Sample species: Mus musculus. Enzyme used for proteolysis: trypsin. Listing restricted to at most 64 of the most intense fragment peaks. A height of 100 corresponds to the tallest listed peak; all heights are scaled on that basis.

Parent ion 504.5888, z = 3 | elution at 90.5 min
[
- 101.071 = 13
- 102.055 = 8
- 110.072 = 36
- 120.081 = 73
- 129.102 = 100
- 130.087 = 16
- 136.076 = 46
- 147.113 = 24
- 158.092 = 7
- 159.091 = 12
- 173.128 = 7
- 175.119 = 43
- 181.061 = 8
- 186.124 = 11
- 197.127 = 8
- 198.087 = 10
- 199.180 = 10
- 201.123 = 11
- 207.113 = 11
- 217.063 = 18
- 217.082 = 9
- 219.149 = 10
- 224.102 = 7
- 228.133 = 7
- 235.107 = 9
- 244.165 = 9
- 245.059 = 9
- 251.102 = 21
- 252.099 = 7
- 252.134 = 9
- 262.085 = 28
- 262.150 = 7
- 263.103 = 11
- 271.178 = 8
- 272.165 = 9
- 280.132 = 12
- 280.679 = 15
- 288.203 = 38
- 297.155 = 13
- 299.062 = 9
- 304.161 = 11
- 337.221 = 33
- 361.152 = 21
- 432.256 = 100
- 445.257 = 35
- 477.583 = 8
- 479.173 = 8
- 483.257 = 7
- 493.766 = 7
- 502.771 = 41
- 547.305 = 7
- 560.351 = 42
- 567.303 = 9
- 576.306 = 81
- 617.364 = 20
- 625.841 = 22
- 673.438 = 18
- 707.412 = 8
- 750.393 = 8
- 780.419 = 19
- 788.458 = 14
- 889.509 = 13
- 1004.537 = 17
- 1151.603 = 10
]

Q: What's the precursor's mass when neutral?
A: The m/z less the proton mass (1.00728), all multiplied by 3, is 1510.745 Da.

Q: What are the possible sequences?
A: M[Oxidation]NVFDTDLKGLSR - 99%

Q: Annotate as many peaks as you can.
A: {"432.256": "y4", "576.306": "y10++", "120.081": "immonium F", "175.119": "y1", "560.351": "y5", "502.771": "y9++", "445.257": "y8++", "337.221": "y6++", "262.085": "b2", "625.841": "y11++", "361.152": "b3", "673.438": "y6", "1004.537": "y9", "280.679": "y5++", "788.458": "y7", "297.155": "b3-CH4SO", "889.509": "y8", "186.124": "KG internal", "201.123": "LS internal", "263.103": "FD internal", "1151.603": "y10", "198.087": "b2-CH4SO", "272.165": "y5-NH3++", "567.303": "y10-H2O++", "245.059": "b2-NH3", "235.107": "FD-CO internal", "217.082": "DT internal", "479.173": "FDTD internal", "173.128": "LS-CO internal", "483.257": "precursor-CH4SO+++", "262.150": "y2", "158.092": "y1-NH3", "493.766": "y9-H2O++"}

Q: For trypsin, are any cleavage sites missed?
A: Yes, 1; the enzyme did not cut after K9.